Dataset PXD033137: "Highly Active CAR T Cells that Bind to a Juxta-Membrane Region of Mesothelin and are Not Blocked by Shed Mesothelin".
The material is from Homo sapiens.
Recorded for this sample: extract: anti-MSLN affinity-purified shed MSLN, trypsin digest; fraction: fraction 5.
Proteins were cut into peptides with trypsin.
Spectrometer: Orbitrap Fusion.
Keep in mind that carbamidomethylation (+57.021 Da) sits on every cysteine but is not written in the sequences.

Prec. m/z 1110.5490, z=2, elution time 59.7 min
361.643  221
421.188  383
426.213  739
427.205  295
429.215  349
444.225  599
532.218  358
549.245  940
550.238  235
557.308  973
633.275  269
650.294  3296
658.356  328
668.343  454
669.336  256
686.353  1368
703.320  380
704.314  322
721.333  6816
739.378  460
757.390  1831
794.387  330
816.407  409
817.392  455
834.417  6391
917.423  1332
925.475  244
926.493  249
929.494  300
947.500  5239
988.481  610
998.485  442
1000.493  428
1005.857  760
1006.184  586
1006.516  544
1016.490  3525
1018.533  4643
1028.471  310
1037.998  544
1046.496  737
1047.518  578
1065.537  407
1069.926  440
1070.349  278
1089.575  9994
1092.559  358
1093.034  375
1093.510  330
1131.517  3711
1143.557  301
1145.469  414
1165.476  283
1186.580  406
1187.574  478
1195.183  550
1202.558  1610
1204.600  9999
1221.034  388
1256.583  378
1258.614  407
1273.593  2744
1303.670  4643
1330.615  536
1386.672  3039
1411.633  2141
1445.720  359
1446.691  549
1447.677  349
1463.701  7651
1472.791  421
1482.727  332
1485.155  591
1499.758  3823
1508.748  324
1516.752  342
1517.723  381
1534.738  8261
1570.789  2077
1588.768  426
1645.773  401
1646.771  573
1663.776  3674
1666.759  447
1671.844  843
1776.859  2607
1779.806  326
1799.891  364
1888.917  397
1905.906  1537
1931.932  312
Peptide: KWELEACVDAALLATQMDR
Match confidence: 90%
Elemental formula: C95H154N26O31S2
Precursor error: +5.4 ppm
Matched intensity: 85%
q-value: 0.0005
From protein: Mesothelin (MSLN, Q13421)
Position in protein: 320-338
Species: Homo sapiens
Precursor neutral mass: 2219.083 Da
Order not shown by the fragments: M17-R19
Peaks accounted for: y3 (421.19) | b3-H2O (426.21) | WEL internal (429.22) | b3 (444.23) | y4-NH3 (532.22) | y4 (549.25) | b4 (557.31) | y5 (650.29) | a5 (658.36) | b5-H2O (668.34) | b5 (686.35) | y6-H2O (703.32) | y6 (721.33) | b6-H2O (739.38) | b6 (757.39) | y7-H2O (816.41) | y7-NH3 (817.39) | y7 (834.42) | b7 (917.42) | y8-H2O (929.49) | y8 (947.50) | b8-H2O (998.49) | b8 (1016.49) | y9 (1018.53) | y18(2+) (1046.50) | y10 (1089.58) | b9 (1131.52) | y11-H2O (1186.58) | y11-NH3 (1187.57) | b10 (1202.56) | y11 (1204.60) | b11 (1273.59) | y12 (1303.67) | b12 (1386.67) | y13 (1463.70) | b13-NH3 (1482.73) | b13 (1499.76) | y14-NH3 (1517.72) | y14 (1534.74) | b14 (1570.79) | y15-H2O (1645.77) | y15-H2O iso1 (1646.77) | y15 (1663.78) | b15 (1671.84) | y16 (1776.86) | b16 (1799.89) | y17 (1905.91)